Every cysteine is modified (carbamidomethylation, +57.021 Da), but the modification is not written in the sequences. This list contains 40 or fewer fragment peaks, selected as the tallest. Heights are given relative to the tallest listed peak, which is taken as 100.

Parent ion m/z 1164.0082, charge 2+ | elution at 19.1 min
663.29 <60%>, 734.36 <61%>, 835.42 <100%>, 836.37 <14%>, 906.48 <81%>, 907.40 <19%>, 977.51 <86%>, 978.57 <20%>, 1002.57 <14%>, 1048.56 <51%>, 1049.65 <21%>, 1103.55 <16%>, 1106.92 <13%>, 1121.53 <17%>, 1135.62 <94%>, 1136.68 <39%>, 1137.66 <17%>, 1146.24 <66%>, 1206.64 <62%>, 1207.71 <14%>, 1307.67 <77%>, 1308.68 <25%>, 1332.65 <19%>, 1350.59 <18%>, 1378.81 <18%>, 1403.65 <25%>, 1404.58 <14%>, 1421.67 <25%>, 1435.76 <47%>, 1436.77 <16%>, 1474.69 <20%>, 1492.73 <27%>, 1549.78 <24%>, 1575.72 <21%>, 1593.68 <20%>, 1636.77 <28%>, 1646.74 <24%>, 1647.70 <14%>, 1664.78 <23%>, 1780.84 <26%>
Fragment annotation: y7 at 663.29, y8 +A at 734.36, y9 +T at 835.42, y10 +A at 906.48, y11 +A at 977.51, y12 +A at 1048.56, y13 +S at 1135.62, y14 +A at 1206.64, y15 +T at 1307.67, y16 +A at 1378.81, y17 +G at 1435.76, y18 +N at 1549.78, y19 +S at 1636.77, y21 +GS at 1780.84, b15 at 1121.53, b18 +ASA at 1350.59, b19 +A at 1421.67, b20 +A at 1492.73, b21 +T at 1593.68, b22 +A at 1664.78, b15-H2O at 1103.55, b18-H2O at 1332.65, b19-H2O at 1403.65, b20-H2O at 1474.69, b21-H2O at 1575.72, b22-H2O at 1646.74, y9 isotope at 836.37, y10 isotope at 907.40, y11 isotope at 978.57, y12 isotope at 1049.65, y13 isotope at 1136.68, y14 isotope at 1207.71, y15 isotope at 1308.68, y17 isotope at 1436.77
Proposed sequence: GGGGGSSSGSSNGATASAAATAGSTADGR
Confidence: 0.99
PTMs: none
Chemical formula: C86H143N33O43
Calculated mass: 2326.0018 Da
Precursor error: +0.0 ppm
Bonds covered: 14 of 28
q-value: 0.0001
Protein match: FAD-binding PCMH-type domain-containing protein (CHLRE_08g370550v5, A0A2K3DH85)
Protein positions: 201-229
Species: Chlamydomonas reinhardtii

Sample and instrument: The sample was sourced from Chlamydomonas reinhardtii. Sample conditions: run type: fraction series; material: whole cells; fraction: 50. Proteolysis: trypsin. Fragmentation = CID. Expect fragment mass errors of up to 0.5 m/z.